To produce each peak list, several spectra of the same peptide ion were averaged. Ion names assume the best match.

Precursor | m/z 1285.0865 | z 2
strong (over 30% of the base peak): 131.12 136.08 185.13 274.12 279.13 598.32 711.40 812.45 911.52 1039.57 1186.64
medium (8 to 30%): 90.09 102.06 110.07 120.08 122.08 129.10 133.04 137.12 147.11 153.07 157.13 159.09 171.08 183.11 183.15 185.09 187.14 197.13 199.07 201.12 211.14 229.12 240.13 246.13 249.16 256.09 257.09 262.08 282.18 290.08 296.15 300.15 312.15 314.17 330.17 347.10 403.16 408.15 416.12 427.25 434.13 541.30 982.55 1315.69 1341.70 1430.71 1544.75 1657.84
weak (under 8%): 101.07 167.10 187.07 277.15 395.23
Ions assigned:
mz,ion
274.12,b2
403.16,b3
246.13,a2
102.06,imm(E)
120.08,imm(F)
133.04,imm(C(cam))
Candidates: {"LC(+57.02)EGS(+57.02)C(+57.02)TLNDEFGAVTIGNIER(+57.02)": "uncertain"}

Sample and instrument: Sample from Escherichia coli. Note that fragmentation was by HCD.